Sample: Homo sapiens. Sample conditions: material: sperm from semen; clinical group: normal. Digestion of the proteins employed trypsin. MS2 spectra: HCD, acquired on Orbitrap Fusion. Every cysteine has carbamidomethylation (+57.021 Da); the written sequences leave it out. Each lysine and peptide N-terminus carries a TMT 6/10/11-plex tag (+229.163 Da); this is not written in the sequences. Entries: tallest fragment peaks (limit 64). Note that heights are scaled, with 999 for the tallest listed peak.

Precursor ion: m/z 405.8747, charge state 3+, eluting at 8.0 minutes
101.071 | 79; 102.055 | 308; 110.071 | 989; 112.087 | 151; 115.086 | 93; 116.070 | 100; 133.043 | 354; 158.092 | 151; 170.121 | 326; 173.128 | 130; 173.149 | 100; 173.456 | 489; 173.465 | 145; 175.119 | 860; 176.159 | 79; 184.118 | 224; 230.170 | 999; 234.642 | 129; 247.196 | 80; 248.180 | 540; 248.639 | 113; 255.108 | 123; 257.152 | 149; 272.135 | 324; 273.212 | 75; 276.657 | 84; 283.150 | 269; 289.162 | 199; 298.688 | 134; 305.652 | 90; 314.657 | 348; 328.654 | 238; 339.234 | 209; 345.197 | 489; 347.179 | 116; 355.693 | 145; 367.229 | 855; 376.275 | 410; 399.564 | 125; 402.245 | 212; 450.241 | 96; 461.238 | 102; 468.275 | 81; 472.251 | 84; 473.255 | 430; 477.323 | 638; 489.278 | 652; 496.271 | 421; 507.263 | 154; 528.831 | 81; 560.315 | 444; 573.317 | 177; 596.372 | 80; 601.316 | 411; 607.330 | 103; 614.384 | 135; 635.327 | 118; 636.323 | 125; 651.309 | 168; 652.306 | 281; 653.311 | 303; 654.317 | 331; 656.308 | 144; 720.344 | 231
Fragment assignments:
230.170 intact tag
110.071 H immonium
175.119 y1+
367.229 b1+
489.278 y4+
560.315 y5+
496.271 b2+
133.043 C(cam) immonium
272.135 y2-NH3+
102.055 E immonium
328.654 b3++
720.344 y6+
184.118 b1++
402.245 y3+
339.234 a1+
289.162 y2+
112.087 R-NH3 immonium
158.092 y1-NH3+
656.308 b3+
248.639 b2++
472.251 y4-NH3+
468.275 a2+
Proposed sequence: HECASINR, probability 99%
Mods: only the fixed ones | Formula: C46[13C]4H83N16[15N]O16S | Intensity explained: 49% | Bonds covered: 7 of 7 | Measured neutral mass: 1214.602 Da | Peptide ends: one end was not made by the enzyme | Order taken from the database: none